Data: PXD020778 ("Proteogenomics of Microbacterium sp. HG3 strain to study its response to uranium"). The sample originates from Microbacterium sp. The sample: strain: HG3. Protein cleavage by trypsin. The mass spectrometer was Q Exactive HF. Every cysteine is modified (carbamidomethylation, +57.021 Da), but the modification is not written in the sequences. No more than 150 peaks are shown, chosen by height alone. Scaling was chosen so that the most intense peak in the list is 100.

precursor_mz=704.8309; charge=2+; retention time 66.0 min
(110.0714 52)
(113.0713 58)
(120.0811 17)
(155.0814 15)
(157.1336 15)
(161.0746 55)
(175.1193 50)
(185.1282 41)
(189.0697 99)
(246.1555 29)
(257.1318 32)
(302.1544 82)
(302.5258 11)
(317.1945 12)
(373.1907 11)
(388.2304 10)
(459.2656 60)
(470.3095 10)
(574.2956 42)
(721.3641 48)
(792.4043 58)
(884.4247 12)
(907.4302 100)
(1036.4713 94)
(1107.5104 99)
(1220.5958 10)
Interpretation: GMLAEDAFDAAAAR
Match probability: 99%
Molecular formula: C59H93N17O21S; Calculated monoisotopic mass: 1407.6453 Da; Share of listed intensity explained: 83%; Residues whose order the peaks leave open: G1-M2
Fragment ions: 175.1193 (y1), 246.1555 (y2), 317.1945 (y3), 388.2304 (y4), 459.2656 (y5), 574.2956 (y6), 721.3641 (y7), 792.4043 (y8), 907.4302 (y9), 1036.4713 (y10), 1107.5104 (y11), 1220.5958 (y12), 189.0697 (b2), 302.1544 (b3), 373.1907 (b4), 161.0746 (a2), 157.1336 (internal LA-CO), 185.1282 (internal LA), 120.0811 (immonium F)